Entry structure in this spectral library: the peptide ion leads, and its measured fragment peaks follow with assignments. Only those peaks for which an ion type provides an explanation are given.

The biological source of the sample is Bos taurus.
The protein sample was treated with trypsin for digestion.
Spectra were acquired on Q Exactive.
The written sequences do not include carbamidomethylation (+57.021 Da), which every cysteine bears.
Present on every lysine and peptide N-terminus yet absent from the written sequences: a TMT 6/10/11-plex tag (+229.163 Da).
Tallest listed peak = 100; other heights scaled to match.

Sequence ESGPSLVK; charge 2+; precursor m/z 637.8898
230.170	100	cleaved tag
331.218	19	a1
359.213	25	b1
376.275	42	y1
418.249	5	a2
446.245	12	b2
475.272	3	a3
475.343	15	y2
503.266	13	b3
588.428	5	y3
628.885	8	prec-H2O++
659.353	4	a5
687.348	11	b5
772.434	5	a6
772.512	5	y5
782.428	4	b6-H2O
800.435	13	b6
829.538	9	y6
899.502	14	b7
916.568	16	y7
Assignment confidence: almost certain, 99%

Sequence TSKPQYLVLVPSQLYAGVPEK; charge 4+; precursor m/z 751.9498
101.072	16	imm(Q)
136.076	50	imm(Y)
167.082	4	PS-H2O internal
185.093	6	PS internal
199.108	6	PE-CO internal
207.113	5	YA-CO internal
227.103	7	PE internal
230.171	37	cleaved tag
235.108	6	YA internal
292.130	5	QY internal
295.141	15	PSQ-H2O internal
301.690	21	y3++
313.151	21	PSQ internal
376.276	34	y1
426.239	6	PSQL internal
500.815	5	b5++
505.319	13	y2
582.347	15	b6++
602.372	100	y3
638.888	36	b7++
688.423	67	b8++
744.964	85	b9++
758.464	13	y5
794.499	69	b10++
829.501	7	y6
950.570	5	b13++
Assignment confidence: almost certain, 99%